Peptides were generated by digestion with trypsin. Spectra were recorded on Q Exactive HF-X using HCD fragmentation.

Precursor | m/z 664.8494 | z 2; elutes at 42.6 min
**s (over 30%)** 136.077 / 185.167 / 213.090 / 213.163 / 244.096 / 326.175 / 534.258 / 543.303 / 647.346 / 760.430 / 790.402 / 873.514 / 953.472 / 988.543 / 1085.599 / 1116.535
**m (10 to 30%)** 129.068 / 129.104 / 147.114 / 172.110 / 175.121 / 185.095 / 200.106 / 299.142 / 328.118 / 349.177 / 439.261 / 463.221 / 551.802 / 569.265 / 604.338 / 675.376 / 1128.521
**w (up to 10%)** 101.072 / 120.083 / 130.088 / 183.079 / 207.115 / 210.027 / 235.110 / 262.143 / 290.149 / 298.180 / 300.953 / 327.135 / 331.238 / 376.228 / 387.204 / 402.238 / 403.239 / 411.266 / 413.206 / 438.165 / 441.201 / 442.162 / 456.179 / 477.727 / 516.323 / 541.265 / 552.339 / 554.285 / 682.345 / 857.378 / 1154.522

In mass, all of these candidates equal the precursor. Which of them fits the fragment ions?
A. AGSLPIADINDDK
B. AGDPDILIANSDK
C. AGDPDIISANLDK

B fits best. Ion types: b and y; matched: 3 for A, 16 for B and 13 for C.

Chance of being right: 0.99
Assignments:
m/z 760.430: y7
m/z 647.346: y6
m/z 534.258: y5
m/z 213.090: int DP
m/z 543.303: y10++
m/z 326.175: int PDI
m/z 244.096: b3
m/z 873.514: y8
m/z 1085.599: y10
m/z 988.543: y9
m/z 439.261: int PDIL
m/z 463.221: y4
m/z 328.118: int DPD
m/z 569.265: b6
m/z 129.068: b2
m/z 147.114: y1
m/z 129.104: y1-H2O
m/z 185.095: int DP-CO
m/z 349.177: y3
m/z 682.345: b7
m/z 456.179: b5
m/z 441.201: int DPDI
m/z 262.143: y2
m/z 130.088: y1-NH3
m/z 101.072: a2
m/z 541.265: a6
m/z 438.165: b5-H2O